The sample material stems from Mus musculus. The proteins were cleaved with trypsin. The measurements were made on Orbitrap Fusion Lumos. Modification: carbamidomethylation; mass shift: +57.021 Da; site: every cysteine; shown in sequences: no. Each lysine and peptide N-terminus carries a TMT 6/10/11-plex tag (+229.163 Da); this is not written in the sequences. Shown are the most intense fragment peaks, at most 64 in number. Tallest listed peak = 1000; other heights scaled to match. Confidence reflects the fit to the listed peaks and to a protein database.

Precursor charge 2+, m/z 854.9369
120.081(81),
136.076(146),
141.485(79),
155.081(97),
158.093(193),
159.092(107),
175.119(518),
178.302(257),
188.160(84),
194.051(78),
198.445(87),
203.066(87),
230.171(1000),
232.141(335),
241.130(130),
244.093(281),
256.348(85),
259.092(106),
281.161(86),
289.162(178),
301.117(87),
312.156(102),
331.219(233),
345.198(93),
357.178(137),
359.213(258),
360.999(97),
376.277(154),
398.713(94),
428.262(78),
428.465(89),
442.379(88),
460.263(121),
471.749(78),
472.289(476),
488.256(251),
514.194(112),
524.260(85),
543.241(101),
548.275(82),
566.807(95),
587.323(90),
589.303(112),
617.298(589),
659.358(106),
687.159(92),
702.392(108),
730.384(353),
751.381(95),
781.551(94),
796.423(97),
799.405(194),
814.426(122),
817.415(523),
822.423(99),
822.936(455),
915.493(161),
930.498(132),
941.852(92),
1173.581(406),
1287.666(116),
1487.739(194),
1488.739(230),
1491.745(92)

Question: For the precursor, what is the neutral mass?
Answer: In daltons, 1707.859, from (m/z − 1.00728) × 2.

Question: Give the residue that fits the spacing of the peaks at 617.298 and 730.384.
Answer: The gap equals 113.086 and corresponds to leucine or isoleucine (L/I), which has a residue mass of 113.084.

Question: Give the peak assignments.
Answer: y1 +R at 175.119; b1 +E at 359.213; b2 +E at 488.256; b3 +E at 617.298; b4 +L at 730.384; b5 +S at 817.415; b6 +L at 930.498; b8 +QD at 1173.581; y1-NH3 at 158.093; y4-CH4SO at 472.289; y8-CH4SO at 915.493; b5-H2O at 799.405; a1 at 331.219; a2 at 460.263; a3 at 589.303; a4 at 702.392; prec-CH4SO^2+ at 822.936; int. LQD at 357.178; cleaved tag at 230.171

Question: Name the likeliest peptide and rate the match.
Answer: EEELSLQDITM(ox)R [99%]

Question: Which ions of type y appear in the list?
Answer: y1.

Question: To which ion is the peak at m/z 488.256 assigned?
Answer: The ion b2 gives the peak at m/z 488.256; it corresponds to the first 2 residues (EE), charge 1+.

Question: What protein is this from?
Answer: Actin-binding protein WASF1 (Wasf1, Q8R5H6), residues 87 to 98.